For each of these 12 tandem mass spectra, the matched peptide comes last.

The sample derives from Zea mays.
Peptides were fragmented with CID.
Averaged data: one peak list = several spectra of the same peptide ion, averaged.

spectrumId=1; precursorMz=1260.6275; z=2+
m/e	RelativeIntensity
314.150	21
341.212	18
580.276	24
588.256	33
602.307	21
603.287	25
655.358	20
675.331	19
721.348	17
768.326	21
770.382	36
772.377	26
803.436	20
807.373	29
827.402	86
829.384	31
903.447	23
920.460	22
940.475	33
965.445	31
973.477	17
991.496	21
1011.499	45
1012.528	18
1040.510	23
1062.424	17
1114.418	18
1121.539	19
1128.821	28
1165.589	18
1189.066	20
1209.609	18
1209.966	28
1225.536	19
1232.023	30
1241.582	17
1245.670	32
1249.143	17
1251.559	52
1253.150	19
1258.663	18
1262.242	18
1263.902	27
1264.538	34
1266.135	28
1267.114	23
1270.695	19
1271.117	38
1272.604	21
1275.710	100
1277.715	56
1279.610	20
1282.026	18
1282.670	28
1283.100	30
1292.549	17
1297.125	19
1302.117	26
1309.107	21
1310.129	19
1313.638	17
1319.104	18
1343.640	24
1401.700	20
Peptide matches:
* SYTNLLDLAEGNFAALGPAAGAGGGGR (90%)
Molecular formula: C109H170N32O37
Bonds covered: 9 of 26
Residues whose order the peaks leave open: S1-D7, E10-G11, N12-A14, P18-A19, A20-R27
Annotated peaks: 341.212 -> int(NLL); 602.307 -> y_8; 675.331 -> b_6-NH3; 770.382 -> y_10; 807.373 -> b_7; 827.402 -> y_11; 903.447 -> b_8-NH3; 920.460 -> b_8; 940.475 -> y_12; 973.477 -> b_9-H2O; 991.496 -> b_9; 1011.499 -> y_13; 1343.640 -> y_16

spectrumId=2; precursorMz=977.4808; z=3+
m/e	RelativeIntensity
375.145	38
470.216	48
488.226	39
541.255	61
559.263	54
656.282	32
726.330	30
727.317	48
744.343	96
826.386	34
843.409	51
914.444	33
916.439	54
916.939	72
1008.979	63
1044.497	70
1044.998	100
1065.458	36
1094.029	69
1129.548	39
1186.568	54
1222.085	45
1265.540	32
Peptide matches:
* SEASLANAVAGQPVAVSIEAGGDNFQHYK (90%)
Molecular formula: C127H196N36O44
Bonds covered: 10 of 28
Residues whose order the peaks leave open: S1-S4, G11-Q12, P13-I18, E19-A20, G21-K29
Annotated peaks: 375.145 -> b_4; 470.216 -> b_5-H2O; 488.226 -> b_5; 541.255 -> b_6-H2O; 559.263 -> b_6; 656.282 -> b_7-NH3; 726.330 -> b_8-H2O; 727.317 -> b_8-NH3; 744.343 -> b_8; 826.386 -> b_9-NH3; 843.409 -> b_9; 914.444 -> b_10; 916.439 -> y_17++; 916.939 -> y_17++ 13C; 1008.979 -> y_19++; 1044.497 -> y_20++; 1044.998 -> y_20++ 13C; 1065.458 -> y_9; 1094.029 -> y_21++; 1129.548 -> y_22++; 1186.568 -> y_23++; 1222.085 -> y_24++; 1265.540 -> y_11

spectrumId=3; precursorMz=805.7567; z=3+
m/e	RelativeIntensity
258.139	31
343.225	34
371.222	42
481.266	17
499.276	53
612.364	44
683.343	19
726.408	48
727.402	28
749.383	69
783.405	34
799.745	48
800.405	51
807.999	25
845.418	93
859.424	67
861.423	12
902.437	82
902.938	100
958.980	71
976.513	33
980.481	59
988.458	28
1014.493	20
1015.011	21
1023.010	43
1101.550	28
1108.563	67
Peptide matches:
* SLGLQLNPYVTQIEPHDYISK (90%)
Molecular formula: C110H171N27O34
Bonds covered: 8 of 20
Residues whose order the peaks leave open: S1-G3, P8-Q12, P15-K21
Annotated peaks: 258.139 -> b_3; 343.225 -> a_4; 371.222 -> b_4; 481.266 -> b_5-H2O; 499.276 -> b_5; 612.364 -> b_6; 726.408 -> b_7; 727.402 -> b_7 13C; 799.745 -> precursor-H2O+++; 845.418 -> y_14++; 859.424 -> y_7; 902.437 -> y_15++; 902.938 -> y_15++ 13C; 958.980 -> y_16++; 988.458 -> y_8; 1014.493 -> y_17-NH3++; 1015.011 -> y_17-NH3++ 13C; 1023.010 -> y_17++; 1101.550 -> y_9

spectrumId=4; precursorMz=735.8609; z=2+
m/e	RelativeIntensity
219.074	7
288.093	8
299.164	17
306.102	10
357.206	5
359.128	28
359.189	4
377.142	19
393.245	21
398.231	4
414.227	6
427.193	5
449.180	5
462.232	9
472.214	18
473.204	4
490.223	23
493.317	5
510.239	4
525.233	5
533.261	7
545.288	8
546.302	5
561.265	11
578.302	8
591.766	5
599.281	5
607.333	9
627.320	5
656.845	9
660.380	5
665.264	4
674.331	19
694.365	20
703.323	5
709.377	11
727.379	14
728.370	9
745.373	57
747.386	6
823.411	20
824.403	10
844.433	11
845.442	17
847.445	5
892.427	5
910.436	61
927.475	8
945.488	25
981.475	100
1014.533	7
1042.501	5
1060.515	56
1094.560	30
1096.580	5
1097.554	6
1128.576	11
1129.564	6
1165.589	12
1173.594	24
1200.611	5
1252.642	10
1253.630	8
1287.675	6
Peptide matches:
* SMSALASESDVFVK (99%)
Molecular formula: C63H103N15O23S
Bonds covered: 9 of 13
Residues whose order the peaks leave open: S1-M2, D10-V11, F12-K14
Annotated peaks: 219.074 -> b_2; 288.093 -> b_3-H2O; 306.102 -> b_3; 359.128 -> b_4-H2O; 377.142 -> b_4; 393.245 -> y_3; 462.232 -> a_5; 472.214 -> b_5-H2O; 490.223 -> b_5; 533.261 -> a_6; 561.265 -> b_6; 607.333 -> y_5; 694.365 -> y_6; 823.411 -> y_7; 824.403 -> y_7 13C; 892.427 -> y_8-H2O; 910.436 -> y_8; 981.475 -> y_9; 1094.560 -> y_10; 1165.589 -> y_11; 1252.642 -> y_12; 1253.630 -> y_12 13C

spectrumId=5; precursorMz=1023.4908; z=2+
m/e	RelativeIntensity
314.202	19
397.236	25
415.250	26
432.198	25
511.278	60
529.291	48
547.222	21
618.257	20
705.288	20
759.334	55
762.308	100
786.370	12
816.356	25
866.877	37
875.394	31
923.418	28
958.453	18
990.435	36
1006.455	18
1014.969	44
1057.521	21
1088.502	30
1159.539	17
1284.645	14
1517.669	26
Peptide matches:
* SIITNPC[Carbamidomethyl]TAVNIGSADC[Carbamidomethyl]PR (99%)
Molecular formula: C83H140N26O30S2
Bonds covered: 14 of 18
Residues whose order the peaks leave open: S1-I2, P6-C7, C17-R19
Annotated peaks: 314.202 -> b_3; 397.236 -> b_4-H2O; 415.250 -> b_4; 432.198 -> y_3; 511.278 -> b_5-H2O; 529.291 -> b_5; 547.222 -> y_4; 618.257 -> y_5; 705.288 -> y_6; 759.334 -> y_14++; 762.308 -> y_7; 786.370 -> b_7; 816.356 -> y_15++; 866.877 -> y_16++; 875.394 -> y_8; 923.418 -> y_17++; 958.453 -> b_9; 1014.969 -> precursor-NH3++; 1057.521 -> b_10; 1088.502 -> y_10; 1159.539 -> y_11; 1284.645 -> b_12; 1517.669 -> y_14

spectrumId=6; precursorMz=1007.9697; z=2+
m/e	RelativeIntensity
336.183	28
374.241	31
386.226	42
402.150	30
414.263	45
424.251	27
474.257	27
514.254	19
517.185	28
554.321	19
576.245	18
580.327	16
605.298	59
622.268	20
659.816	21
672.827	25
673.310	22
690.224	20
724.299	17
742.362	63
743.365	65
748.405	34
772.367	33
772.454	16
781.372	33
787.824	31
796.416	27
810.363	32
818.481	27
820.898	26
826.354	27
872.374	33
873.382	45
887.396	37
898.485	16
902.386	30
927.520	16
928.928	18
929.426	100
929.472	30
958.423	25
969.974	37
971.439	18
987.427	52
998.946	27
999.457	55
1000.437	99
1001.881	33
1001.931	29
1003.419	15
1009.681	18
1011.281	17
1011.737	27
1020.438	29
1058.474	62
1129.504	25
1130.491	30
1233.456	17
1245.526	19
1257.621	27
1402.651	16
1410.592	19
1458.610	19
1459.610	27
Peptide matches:
* SALGLDDVDAANMHMEIGR (99%)
Molecular formula: C82H135N25O30S2
Bonds covered: 10 of 18
Residues whose order the peaks leave open: S1-A2, G4-D6, D7-D9, E16-R19
Annotated peaks: 424.251 -> b_5-H2O; 474.257 -> y_4; 605.298 -> y_5; 742.362 -> y_6; 872.374 -> y_16++; 873.382 -> y_7; 928.928 -> y_17++; 987.427 -> y_8; 998.946 -> precursor-H2O++; 999.457 -> precursor-NH3++; 1058.474 -> y_9; 1129.504 -> y_10; 1130.491 -> y_10 13C; 1410.592 -> b_14; 1458.610 -> y_13; 1459.610 -> y_13 13C

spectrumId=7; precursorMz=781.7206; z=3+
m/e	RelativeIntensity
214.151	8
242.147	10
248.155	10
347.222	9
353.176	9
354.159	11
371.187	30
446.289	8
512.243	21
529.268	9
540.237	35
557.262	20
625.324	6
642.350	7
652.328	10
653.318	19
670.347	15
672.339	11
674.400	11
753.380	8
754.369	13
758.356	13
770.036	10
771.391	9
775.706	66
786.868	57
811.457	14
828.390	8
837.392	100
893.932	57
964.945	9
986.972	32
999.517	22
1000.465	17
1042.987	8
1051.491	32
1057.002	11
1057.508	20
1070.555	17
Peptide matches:
* QLEWLTGGDC[Carbamidomethyl]LAGMHEVVVTK (99%)
Molecular formula: C102H163N27O32S2
Bonds covered: 14 of 20
Residues whose order the peaks leave open: Q1-L2, G8-D9, C10-L11, G13-M14, E16-V17, T20-K21
Annotated peaks: 214.151 -> a_2; 242.147 -> b_2; 248.155 -> y_2; 347.222 -> y_3; 353.176 -> b_3-H2O; 354.159 -> b_3-NH3; 371.187 -> b_3; 446.289 -> y_4; 529.268 -> a_4; 540.237 -> b_4-NH3; 557.262 -> b_4; 642.350 -> a_5; 653.318 -> b_5-NH3; 670.347 -> b_5; 672.339 -> y_12++; 674.400 -> y_6; 753.380 -> b_6-H2O; 754.369 -> b_6-NH3; 758.356 -> y_14++; 771.391 -> b_6; 775.706 -> precursor-H2O+++; 786.868 -> y_15++; 811.457 -> y_7; 828.390 -> y_16-H2O++; 837.392 -> y_16++; 893.932 -> y_17++; 986.972 -> y_18++; 999.517 -> y_9; 1000.465 -> b_9; 1042.987 -> y_19-NH3++; 1051.491 -> y_19++; 1070.555 -> y_10

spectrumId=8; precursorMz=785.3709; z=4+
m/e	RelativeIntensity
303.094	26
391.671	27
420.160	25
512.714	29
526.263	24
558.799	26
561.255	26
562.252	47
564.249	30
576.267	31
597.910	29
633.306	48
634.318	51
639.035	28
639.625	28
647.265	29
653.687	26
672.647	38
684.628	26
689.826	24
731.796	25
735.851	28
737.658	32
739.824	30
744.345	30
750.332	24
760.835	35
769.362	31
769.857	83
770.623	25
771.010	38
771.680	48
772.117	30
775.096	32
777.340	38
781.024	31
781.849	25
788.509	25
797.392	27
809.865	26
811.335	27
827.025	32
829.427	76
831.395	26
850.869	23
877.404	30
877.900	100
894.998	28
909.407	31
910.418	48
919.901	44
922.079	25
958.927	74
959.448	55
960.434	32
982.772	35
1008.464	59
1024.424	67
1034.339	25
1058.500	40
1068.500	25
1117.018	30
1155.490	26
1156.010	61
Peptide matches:
* RLDM[Oxidation]DYVDVVYC[Carbamidomethyl]HRPDASTPVEETVR (90%)
Molecular formula: C133H208N38O46S2
Bonds covered: 11 of 25
Residues whose order the peaks leave open: R1-D5, Y6-V7, H13-R14, P15-T19, P20-V21, T24-R26
Annotated peaks: 512.714 -> b_8++; 562.252 -> b_9++; 633.306 -> y_5; 639.625 -> y_16+++; 647.265 -> b_5; 672.647 -> y_17+++; 769.362 -> precursor-CH4SO++++; 797.392 -> y_14++; 829.427 -> y_7; 831.395 -> y_21+++; 877.404 -> y_15++; 909.407 -> b_7; 919.901 -> b_14++; 922.079 -> b_23+++; 958.927 -> y_16++; 960.434 -> b_8-CH4SO; 1008.464 -> y_17++; 1024.424 -> b_8; 1155.490 -> b_19++; 1156.010 -> b_19++ 13C

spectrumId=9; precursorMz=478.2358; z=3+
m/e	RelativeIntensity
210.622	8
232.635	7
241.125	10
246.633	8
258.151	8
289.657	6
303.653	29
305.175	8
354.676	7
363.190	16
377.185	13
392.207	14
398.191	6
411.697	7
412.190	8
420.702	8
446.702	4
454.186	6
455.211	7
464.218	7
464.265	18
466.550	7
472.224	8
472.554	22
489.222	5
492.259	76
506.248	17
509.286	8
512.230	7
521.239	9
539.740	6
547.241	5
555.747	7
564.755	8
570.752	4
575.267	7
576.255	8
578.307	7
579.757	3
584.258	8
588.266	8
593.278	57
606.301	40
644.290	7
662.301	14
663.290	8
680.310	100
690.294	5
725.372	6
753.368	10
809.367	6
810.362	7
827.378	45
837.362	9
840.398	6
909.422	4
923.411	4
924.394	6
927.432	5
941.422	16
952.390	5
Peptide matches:
* TRPHNFSSNSGTK (99%)
Molecular formula: C59H93N21O21
Bonds covered: 9 of 12
Residues whose order the peaks leave open: T1-R2, G11-K13
Annotated peaks: 241.125 -> b_2-NH3; 246.633 -> b_4++; 258.151 -> b_2; 303.653 -> b_5++; 305.175 -> y_3; 377.185 -> b_6++; 392.207 -> y_4; 411.697 -> b_7-H2O++; 412.190 -> b_7-NH3++; 420.702 -> b_7++; 455.211 -> b_8-H2O++; 464.218 -> b_8++; 464.265 -> a_4; 472.224 -> precursor-H2O+++; 472.554 -> precursor-NH3+++; 489.222 -> y_5-NH3; 492.259 -> b_4; 506.248 -> y_5; 512.230 -> b_9-H2O++; 521.239 -> b_9++; 539.740 -> y_10++; 555.747 -> b_10-H2O++; 564.755 -> b_10++; 575.267 -> y_6-H2O; 576.255 -> y_6-NH3; 578.307 -> a_5; 579.757 -> y_11-NH3++; 584.258 -> b_11-H2O++; 588.266 -> y_11++; 593.278 -> y_6; 606.301 -> b_5; 662.301 -> y_7-H2O; 663.290 -> y_7-NH3; 680.310 -> y_7; 725.372 -> a_6; 753.368 -> b_6; 809.367 -> y_8-H2O; 827.378 -> y_8; 840.398 -> b_7; 909.422 -> b_8-H2O; 923.411 -> y_9-H2O; 924.394 -> y_9-NH3; 927.432 -> b_8; 941.422 -> y_9

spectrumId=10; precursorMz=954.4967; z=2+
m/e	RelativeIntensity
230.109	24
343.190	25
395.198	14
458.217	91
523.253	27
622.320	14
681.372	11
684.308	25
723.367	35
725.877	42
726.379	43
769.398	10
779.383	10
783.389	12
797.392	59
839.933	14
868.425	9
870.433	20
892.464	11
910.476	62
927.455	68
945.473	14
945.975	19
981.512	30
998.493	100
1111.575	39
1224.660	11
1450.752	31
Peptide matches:
* TQLDPELIAGFTVQYGR (99%)
Molecular formula: C86H134N22O27
Bonds covered: 12 of 16
Residues whose order the peaks leave open: T1-Q2, P5-E6, Y15-R17
Annotated peaks: 230.109 -> b_2; 343.190 -> b_3; 395.198 -> y_3; 458.217 -> b_4; 523.253 -> y_4; 622.320 -> y_5; 684.308 -> b_6; 723.367 -> y_6; 725.877 -> y_13++; 726.379 -> y_13++ 13C; 769.398 -> a_7; 779.383 -> b_7-H2O; 783.389 -> y_14++; 797.392 -> b_7; 839.933 -> y_15++; 870.433 -> y_7; 892.464 -> b_8-H2O; 910.476 -> b_8; 927.455 -> y_8; 945.473 -> precursor-H2O++; 945.975 -> precursor-NH3++; 981.512 -> b_9; 998.493 -> y_9; 1111.575 -> y_10; 1224.660 -> y_11; 1450.752 -> y_13

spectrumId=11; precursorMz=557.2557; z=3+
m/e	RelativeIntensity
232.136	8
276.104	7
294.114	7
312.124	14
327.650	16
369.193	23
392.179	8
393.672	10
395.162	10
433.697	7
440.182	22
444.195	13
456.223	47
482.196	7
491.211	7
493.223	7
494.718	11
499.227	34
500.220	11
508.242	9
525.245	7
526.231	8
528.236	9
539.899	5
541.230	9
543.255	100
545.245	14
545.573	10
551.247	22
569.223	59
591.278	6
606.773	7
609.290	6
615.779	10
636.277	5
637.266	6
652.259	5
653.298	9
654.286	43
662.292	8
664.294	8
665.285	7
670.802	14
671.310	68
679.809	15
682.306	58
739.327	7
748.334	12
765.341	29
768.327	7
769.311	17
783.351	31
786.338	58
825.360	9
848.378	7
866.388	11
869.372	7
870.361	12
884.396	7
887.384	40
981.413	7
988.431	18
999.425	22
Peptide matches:
* SSHQELTTDQSSHGR (99%)
Molecular formula: C65H104N24O28
Bonds covered: 13 of 14
Residues whose order the peaks leave open: G14-R15
Annotated peaks: 232.136 -> y_2; 294.114 -> b_3-H2O; 312.124 -> b_3; 327.650 -> y_6-NH3++; 369.193 -> y_3; 392.179 -> b_7++; 393.672 -> y_7++; 395.162 -> int(HQE); 433.697 -> b_8-H2O++; 440.182 -> b_4; 444.195 -> y_8++; 456.223 -> y_4; 482.196 -> int(SHQE); 491.211 -> b_9-H2O++; 494.718 -> y_9++; 499.227 -> y_13+++; 500.220 -> b_9++; 508.242 -> int(HQEL); 525.245 -> y_5-H2O; 526.231 -> y_5-NH3; 528.236 -> y_14+++; 541.230 -> a_5; 543.255 -> y_5; 569.223 -> b_5; 606.773 -> y_11-H2O++; 615.779 -> y_11++; 653.298 -> y_6-H2O; 654.286 -> y_6-NH3; 664.294 -> b_6-H2O; 665.285 -> b_6-NH3; 670.802 -> y_12-H2O++; 671.310 -> y_6; 679.809 -> y_12++; 682.306 -> b_6; 765.341 -> b_7-H2O; 768.327 -> y_7-H2O; 769.311 -> y_7-NH3; 783.351 -> b_7; 786.338 -> y_7; 866.388 -> b_8-H2O; 869.372 -> y_8-H2O; 870.361 -> y_8-NH3; 884.396 -> b_8; 887.384 -> y_8; 981.413 -> b_9-H2O; 988.431 -> y_9; 999.425 -> b_9

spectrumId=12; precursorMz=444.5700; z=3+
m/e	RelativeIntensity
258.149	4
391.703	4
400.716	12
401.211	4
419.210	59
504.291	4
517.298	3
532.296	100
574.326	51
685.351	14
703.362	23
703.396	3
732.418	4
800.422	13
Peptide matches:
* RFDLPEGGAIEK (90%)
Molecular formula: C59H94N16O19
Bonds covered: 5 of 11
Residues whose order the peaks leave open: R1-D3, G8-K12
Annotated peaks: 258.149 -> y_2-H2O; 391.703 -> y_8-H2O++; 400.716 -> y_8++; 401.211 -> y_8++ 13C; 419.210 -> b_3; 504.291 -> a_4; 517.298 -> y_5; 532.296 -> b_4; 574.326 -> y_6; 685.351 -> y_7-H2O; 703.362 -> y_7; 800.422 -> y_8